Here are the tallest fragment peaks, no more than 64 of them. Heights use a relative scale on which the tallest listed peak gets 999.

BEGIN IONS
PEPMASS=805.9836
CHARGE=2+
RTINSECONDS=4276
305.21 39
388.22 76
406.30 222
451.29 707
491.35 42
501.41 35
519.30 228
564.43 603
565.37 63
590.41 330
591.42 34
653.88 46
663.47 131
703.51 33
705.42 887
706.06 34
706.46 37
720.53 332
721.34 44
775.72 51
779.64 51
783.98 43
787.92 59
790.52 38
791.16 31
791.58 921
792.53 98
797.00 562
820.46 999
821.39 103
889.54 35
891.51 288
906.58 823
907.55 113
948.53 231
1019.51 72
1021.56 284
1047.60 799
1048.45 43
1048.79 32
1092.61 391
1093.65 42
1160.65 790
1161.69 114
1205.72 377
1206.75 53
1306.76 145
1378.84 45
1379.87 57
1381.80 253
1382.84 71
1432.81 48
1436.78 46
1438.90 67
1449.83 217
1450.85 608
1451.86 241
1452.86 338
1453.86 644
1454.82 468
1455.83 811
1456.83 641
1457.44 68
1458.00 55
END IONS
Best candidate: (tmtpro)-TLADDAGVLK(tmtpro) (0.99)
Calculated mass: 1609.9536 Da | Explained intensity: 67% | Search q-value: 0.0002 | Protein match: Secreted protein (KY5_1819c, A0A291Q5S1) | Organism: Streptomyces formicae | Measured neutral mass: 1609.953 Da | Order taken from the database: none
Fragment matches: 406.30: b_1 | 451.29: y_1 | 491.35: a_2 | 501.41: b_2-H2O | 519.30: b_2 | 564.43: y_2 | 565.37: y_2 13C | 590.41: b_3 | 591.42: b_3 13C | 663.47: y_3 | 703.51: y_4-NH3 | 705.42: b_4 | 720.53: y_4 | 721.34: y_4 13C | 791.58: y_5 | 792.53: y_5 13C | 797.00: parent-H2O(2+) | 820.46: b_5 | 821.39: b_5 13C | 889.54: y_6-NH3 | 891.51: b_6 | 906.58: y_6 | 907.55: y_6 13C | 948.53: b_7 | 1019.51: a_8 | 1021.56: y_7 | 1047.60: b_8 | 1048.45: b_8 13C | 1092.61: y_8 | 1093.65: y_8 13C | 1160.65: b_9 | 1161.69: b_9 13C | 1205.72: y_9 | 1206.75: y_9 13C

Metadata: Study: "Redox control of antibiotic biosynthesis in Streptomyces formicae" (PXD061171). The sample originates from Streptomyces formicae. The sample: material: whole-cell biomass; medium: SFM agar; time: 5 days growth. Digestion enzyme: trypsin. Precursors were fragmented using CID; instrument: Orbitrap Eclipse. Low-resolution MS/MS; allow 0.5 m/z on fragment masses.